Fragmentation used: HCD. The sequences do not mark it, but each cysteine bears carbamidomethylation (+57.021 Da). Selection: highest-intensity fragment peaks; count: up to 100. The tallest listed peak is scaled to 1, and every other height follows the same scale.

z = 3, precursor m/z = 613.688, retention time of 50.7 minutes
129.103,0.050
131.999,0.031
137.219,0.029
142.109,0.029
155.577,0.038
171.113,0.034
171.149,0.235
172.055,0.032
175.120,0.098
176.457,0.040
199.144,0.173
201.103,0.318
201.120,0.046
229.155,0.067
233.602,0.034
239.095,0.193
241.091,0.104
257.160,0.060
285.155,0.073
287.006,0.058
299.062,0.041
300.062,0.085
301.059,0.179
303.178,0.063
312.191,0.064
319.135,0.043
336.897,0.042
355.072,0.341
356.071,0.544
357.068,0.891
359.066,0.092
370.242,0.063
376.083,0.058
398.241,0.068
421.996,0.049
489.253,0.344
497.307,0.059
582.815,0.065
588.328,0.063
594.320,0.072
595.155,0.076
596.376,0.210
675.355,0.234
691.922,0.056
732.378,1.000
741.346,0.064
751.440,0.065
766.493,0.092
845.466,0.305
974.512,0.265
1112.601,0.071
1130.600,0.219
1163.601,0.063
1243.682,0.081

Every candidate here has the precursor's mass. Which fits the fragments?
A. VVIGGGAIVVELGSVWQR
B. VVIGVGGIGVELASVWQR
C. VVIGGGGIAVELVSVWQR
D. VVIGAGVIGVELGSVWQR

(D)

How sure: 0.99
Matched peaks: {"171.113": "IG internal", "171.149": "a2", "175.120": "y1", "199.144": "b2", "285.155": "GAGV internal", "303.178": "y2", "489.253": "y3", "497.307": "b6", "588.328": "y4", "596.376": "b7", "675.355": "y5", "732.378": "y6", "766.493": "b9", "845.466": "y7", "974.512": "y8", "1112.601": "y10-H2O", "1130.600": "y10", "1243.682": "y11"}